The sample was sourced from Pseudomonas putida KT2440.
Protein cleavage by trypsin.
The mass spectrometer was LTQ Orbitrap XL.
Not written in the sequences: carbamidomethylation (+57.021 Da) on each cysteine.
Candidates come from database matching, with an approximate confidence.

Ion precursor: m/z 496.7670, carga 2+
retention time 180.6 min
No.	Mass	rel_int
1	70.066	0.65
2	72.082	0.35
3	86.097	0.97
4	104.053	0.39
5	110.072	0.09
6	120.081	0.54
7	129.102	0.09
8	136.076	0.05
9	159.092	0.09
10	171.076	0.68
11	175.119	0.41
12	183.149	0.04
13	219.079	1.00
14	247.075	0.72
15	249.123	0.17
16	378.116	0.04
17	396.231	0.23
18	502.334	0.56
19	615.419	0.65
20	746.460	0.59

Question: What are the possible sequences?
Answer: DMMLTILR (secure)

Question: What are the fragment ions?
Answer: 175.12 is y1, 502.33 is y4, 615.42 is y5, 746.46 is y6, 247.08 is b2, 378.12 is b3, 219.08 is a2, 86.10 is imm(L/I), 104.05 is imm(M)

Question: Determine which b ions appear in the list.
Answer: b2 and b3.

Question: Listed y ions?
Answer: y1, y4, y5 and y6.

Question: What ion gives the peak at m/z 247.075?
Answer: At m/z 247.075 the ion is b2, which denotes the first 2 residues (DM), charge 1+.

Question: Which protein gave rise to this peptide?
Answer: AMP nucleosidase (PP_1631, Q88ME2), residues 42 to 49.